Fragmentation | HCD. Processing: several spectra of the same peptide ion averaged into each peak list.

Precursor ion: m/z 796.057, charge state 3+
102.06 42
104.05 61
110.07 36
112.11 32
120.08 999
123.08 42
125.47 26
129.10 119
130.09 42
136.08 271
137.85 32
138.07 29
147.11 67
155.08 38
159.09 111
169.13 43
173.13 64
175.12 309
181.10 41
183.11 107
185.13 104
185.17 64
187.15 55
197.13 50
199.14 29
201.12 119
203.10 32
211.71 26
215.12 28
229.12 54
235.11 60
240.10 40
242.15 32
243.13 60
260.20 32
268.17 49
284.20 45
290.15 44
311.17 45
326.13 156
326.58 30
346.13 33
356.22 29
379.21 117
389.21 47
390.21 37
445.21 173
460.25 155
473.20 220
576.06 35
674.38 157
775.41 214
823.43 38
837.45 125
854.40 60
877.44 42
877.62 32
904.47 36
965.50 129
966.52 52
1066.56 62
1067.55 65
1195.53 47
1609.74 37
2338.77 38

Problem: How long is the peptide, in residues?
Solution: Residue count: 21.

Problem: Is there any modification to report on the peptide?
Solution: Yes, the following: cyclisation to pyroglutamate on E1.

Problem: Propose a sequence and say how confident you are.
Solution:
1. E(-18.01)VDFFSIGTNDLTQYTLAVDR (99%)

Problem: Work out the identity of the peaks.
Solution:
- 175.12: y1
- 290.15: y2
- 389.21: y3
- 460.25: y4
- 674.38: y6
- 837.45: y7
- 965.50: y8
- 1066.56: y9
- 326.13: b3
- 473.20: b4
- 183.11: a2
- 445.21: a4
- 173.13: int. SI-CO
- 185.13: int. LA
- 201.12: int. SI
- 229.12: int. DL
- 235.11: int. FS
- 284.20: int. LAV
- 120.08: imm F
- 136.08: imm Y
- 1067.55: y9 isotope

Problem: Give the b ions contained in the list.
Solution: b3 and b4.

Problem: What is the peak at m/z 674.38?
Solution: For m/z 674.38, the assignment is y6: the last 6 residues (TLAVDR), charge 1+.

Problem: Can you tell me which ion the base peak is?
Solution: The identity of the m/z 120.08 peak is imm F: the immonium ion of phenylalanine.